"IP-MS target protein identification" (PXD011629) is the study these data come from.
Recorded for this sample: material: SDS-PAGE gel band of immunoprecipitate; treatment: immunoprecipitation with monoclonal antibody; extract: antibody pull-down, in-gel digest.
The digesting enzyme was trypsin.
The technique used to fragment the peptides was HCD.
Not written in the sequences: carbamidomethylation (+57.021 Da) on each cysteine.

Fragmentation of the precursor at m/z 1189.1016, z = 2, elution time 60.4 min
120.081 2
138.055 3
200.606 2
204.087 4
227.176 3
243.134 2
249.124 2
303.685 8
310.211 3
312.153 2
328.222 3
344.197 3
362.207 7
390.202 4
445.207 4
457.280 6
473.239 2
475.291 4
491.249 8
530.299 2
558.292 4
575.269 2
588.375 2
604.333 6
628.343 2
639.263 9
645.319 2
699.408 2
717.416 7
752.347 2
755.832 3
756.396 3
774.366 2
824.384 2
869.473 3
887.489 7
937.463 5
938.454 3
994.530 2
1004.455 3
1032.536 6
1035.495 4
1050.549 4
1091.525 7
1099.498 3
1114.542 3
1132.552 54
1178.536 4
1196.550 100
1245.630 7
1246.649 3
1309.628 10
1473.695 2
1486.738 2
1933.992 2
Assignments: 639.263 y5, 752.347 y6 +I, 1099.498 y9 +PSY, 1196.550 y10 +P, 1309.628 y11 +I, 1132.552 y19(2+), 227.176 b2 +IL, 328.222 b3 +T, 475.291 b4 +F, 588.375 b5 +L, 717.416 b6 +E, 575.269 y5-CH4SO, 1035.495 y9-CH4SO, 1178.536 y10-H2O, 1245.630 y11-CH4SO, 310.211 b3-H2O, 457.280 b4-H2O, 699.408 b6-H2O, 887.489 b8-H2O, 1050.549 b9-H2O, 243.134 internal LE, 249.124 internal TF, 344.197 internal LTF-H2O, 362.207 internal LTF, 390.202 internal FLE, 445.207 internal PPSY, 491.249 internal TFLE, 558.292 internal PPSYI, 645.319 internal PPSYIS, 120.081 Imm-F
Top candidate: ILTFLESTYIPPSYISEM(+15.99)EK (0.99)
Precursor mass error: +3.2 ppm; Share of listed intensity explained: 77%; Backbone bonds with an ion: 11 of 19; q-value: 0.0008; Neutral mass: 2376.189 Da; Stretches of unproven order: S7-Y9, P12-Y14, S16-K20